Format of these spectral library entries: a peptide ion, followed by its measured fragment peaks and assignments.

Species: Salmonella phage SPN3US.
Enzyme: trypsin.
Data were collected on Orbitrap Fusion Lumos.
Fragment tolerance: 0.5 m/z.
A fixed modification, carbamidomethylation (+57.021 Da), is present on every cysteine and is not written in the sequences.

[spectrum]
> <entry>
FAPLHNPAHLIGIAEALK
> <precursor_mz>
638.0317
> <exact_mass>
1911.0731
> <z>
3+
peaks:
110.26 <61>[H immonium] 120.25 <66>[F immonium] 129.21 <47>[y1-H2O+]
130.22 <29> 136.18 <25> 147.21 <47>[y1+]
159.17 <27> 171.21 <23> 183.17 <63>
185.29 <24> 187.21 <32> 191.28 <35>[a2+]
199.23 <20> 200.22 <58> 201.27 <26>
215.24 <22> 219.28 <20>[b2+] 252.22 <28>
269.22 <25> 284.24 <28> 287.21 <21>
300.32 <19> 331.30 <22>[y3+] 375.25 <31>
384.28 <48> 393.36 <25> 420.40 <19>
440.97 <36> 446.35 <100> 447.33 <26>
462.31 <20> 488.33 <30> 493.39 <30>[b9++]
495.36 <20> 525.62 <20> 531.45 <19>[y5+]
533.31 <19>[y15+++ or y10++] 549.72 <21>[b10++] 559.32 <19>
565.46 <52>[y16+++] 587.43 <24> 620.31 <20>
630.46 <19> 635.43 <22> 656.71 <35>
673.73 <19> 680.42 <20>[b6+] 701.48 <50>[y7+]
713.82 <19> 714.49 <34> 717.88 <18>
736.45 <23> 742.52 <30>[y14++] 763.43 <35>
764.10 <47> 767.47 <19> 797.44 <19>[y8-NH3+]
813.45 <21> 814.56 <49>[y8+] 847.63 <37>[y16++]
848.46 <19> 851.45 <36> 856.97 <82>
927.57 <19>[y9+]
ID confidence: confident